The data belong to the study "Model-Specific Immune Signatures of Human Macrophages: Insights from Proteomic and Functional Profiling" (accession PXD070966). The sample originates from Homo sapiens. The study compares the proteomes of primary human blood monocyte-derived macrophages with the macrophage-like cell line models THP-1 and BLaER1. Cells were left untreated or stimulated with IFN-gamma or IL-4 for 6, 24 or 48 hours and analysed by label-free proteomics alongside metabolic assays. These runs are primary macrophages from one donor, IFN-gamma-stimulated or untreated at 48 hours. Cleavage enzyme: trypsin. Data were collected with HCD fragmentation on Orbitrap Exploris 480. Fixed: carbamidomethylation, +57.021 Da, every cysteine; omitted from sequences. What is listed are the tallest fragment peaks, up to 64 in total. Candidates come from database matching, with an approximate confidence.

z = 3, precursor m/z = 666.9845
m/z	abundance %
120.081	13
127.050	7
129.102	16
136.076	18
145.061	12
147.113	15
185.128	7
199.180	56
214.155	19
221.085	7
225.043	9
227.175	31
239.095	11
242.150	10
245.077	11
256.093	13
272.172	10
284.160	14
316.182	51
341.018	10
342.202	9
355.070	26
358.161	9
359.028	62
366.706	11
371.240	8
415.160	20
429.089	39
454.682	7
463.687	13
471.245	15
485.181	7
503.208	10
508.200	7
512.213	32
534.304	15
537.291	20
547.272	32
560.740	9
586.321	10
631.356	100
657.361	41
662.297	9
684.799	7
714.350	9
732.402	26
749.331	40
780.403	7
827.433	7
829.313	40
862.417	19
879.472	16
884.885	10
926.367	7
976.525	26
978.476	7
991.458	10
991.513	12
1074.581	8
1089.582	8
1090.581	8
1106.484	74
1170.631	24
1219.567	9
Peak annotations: [(272.17, "y2"), (371.24, "y3"), (534.30, "y4"), (631.36, "y5"), (316.18, "y5++"), (732.40, "y6"), (366.71, "y6++"), (879.47, "y7"), (976.53, "y8"), (537.29, "y9++"), (1170.63, "y10"), (145.06, "b2"), (829.31, "b8"), (415.16, "b8++"), (926.37, "b9"), (463.69, "b9++"), (512.21, "b10++"), (560.74, "b11++"), (684.80, "b13++"), (127.05, "b2-H2O"), (256.09, "b3-H2O"), (454.68, "b9-H2O++"), (503.21, "b10-H2O++"), (485.18, "EAHM[+15.9949] internal"), (120.08, "imm(F)"), (136.08, "imm(Y)")]
Candidates:
1) GSEAEAHM[+15.9949]PPPFTPYVPR 0.99
Chemical formula: C90H131N23O27S
Theoretical neutral mass: 1997.9305 Da
Mass error: +0.6 ppm
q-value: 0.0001
Source protein: Mechanosensitive cation channel TMEM63A (TMEM63A, O94886)
Residues the ladder does not order: G1-S2, E3-M8, P17-R18